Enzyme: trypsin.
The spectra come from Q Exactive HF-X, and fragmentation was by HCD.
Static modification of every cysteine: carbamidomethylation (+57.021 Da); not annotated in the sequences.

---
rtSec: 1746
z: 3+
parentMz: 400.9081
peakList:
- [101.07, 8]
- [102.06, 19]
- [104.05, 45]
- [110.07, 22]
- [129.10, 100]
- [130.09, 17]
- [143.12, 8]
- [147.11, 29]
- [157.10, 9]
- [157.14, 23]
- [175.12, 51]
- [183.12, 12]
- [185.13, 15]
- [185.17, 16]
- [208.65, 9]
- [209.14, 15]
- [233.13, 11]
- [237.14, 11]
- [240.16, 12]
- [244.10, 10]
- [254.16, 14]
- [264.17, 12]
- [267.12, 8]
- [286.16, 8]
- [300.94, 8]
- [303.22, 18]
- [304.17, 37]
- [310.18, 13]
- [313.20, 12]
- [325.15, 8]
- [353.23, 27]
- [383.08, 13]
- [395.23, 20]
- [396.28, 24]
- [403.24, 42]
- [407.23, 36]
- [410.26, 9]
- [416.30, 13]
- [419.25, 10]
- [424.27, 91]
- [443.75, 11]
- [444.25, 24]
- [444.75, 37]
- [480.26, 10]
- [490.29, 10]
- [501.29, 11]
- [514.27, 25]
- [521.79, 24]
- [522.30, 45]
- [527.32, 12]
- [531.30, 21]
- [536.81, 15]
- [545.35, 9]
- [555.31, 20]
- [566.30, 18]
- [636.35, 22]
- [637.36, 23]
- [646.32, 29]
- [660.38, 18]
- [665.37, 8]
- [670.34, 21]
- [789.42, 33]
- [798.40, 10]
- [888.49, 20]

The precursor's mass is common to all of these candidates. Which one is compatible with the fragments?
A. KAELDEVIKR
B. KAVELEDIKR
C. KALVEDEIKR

Option C. Count of matched b and y ions: 6 for A, 7 for B and 11 for C.

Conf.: 0.99
Assignments:
mz,ion
102.06,immonium E
175.12,y1+
183.12,b2-NH3+
208.65,y3++
264.17,y4-H2O++
303.22,y2+
395.23,precursor-NH3+++
416.30,y3+
444.75,y7++
501.29,y8++
536.81,y9++
545.35,y4+
660.38,y5+
789.42,y6+
888.49,y7+